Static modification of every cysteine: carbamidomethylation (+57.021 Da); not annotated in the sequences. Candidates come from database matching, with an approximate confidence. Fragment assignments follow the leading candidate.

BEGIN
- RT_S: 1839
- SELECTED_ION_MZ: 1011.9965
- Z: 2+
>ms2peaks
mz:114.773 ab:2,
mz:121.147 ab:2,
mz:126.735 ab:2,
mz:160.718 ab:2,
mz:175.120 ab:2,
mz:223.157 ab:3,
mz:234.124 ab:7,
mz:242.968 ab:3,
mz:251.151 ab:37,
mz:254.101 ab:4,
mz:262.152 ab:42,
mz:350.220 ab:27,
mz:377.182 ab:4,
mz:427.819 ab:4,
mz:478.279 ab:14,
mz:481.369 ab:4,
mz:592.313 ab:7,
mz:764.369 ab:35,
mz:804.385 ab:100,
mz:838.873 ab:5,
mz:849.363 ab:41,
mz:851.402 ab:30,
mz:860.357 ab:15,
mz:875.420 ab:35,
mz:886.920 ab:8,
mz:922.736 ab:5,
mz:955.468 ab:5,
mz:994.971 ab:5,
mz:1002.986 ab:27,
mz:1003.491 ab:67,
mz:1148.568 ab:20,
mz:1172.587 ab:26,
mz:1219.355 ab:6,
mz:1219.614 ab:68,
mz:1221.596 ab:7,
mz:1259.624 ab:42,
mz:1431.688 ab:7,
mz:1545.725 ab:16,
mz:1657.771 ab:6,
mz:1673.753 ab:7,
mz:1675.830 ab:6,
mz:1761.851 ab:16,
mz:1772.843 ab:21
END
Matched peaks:
- 175.120: y1
- 223.157: a2
- 251.151: b2
- 262.152: y2
- 350.220: b3
- 377.182: y3
- 478.279: b4
- 592.313: b5
- 764.369: b7
- 804.385: y7
- 851.402: b8
- 875.420: y8
- 886.920: y17++
- 955.468: y18++
- 1002.986: p-H2O++
- 1003.491: p-NH3++
- 1148.568: b11
- 1172.587: y11
- 1219.614: b12
- 1259.624: y12
- 1431.688: y14
- 1545.725: y15
- 1673.753: y16
- 1761.851: b17
- 1772.843: y17
Assignment: LHVQNGDSPSLAPQTTDSR (99%)
Modified residues: none | Calculated mass: 2021.9766 Da | Precursor error: +0.9 ppm | Share of listed intensity explained: 84% | Protein's organism: Homo sapiens | Stretches of unproven order: G6-D7, P9-L11, P13-T16

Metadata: The analysed material came from Homo sapiens. The protease here was trypsin. MS/MS fragmentation: HCD.